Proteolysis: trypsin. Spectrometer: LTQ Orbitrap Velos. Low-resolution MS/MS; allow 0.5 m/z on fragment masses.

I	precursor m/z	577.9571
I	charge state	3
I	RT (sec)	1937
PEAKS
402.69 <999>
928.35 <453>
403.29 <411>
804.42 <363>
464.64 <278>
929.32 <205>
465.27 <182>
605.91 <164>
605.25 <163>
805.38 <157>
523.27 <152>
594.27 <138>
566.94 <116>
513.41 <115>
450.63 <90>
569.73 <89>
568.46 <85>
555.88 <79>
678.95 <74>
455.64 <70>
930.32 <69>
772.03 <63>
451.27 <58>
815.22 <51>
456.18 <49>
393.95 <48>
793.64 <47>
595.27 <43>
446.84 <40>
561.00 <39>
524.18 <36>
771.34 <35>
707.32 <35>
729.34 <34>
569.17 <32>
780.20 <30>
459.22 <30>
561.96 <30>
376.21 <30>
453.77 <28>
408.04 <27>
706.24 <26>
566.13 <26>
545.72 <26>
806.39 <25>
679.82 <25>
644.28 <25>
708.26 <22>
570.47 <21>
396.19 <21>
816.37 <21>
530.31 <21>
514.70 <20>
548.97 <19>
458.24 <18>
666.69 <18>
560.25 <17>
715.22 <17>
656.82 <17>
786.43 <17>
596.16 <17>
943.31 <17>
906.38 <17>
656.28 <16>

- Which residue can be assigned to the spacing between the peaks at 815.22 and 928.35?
  The distance between the peaks is 113.13, which fits the residue mass of leucine or isoleucine (L/I), 113.08.

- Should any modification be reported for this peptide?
  None.

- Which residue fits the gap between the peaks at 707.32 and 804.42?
  gap=97.10; residue=proline (P); residue mass=97.05

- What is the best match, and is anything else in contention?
  SCMVGHEALPLAFTQK, probability 99%

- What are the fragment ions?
  376.21: y3, 523.27: y4, 594.27: y5, 707.32: y6, 804.42: y7, 402.69: y7^2, 459.22: y8^2, 771.34: y14^2, 815.22: b8, 928.35: b9, 464.64: b9^2, 513.41: b10^2, 569.73: b11^2, 605.25: b12^2, 729.34: b14^2, 524.18: y4 iso1, 595.27: y5 iso1, 805.38: y7 iso1, 816.37: b8 iso1, 929.32: b9 iso1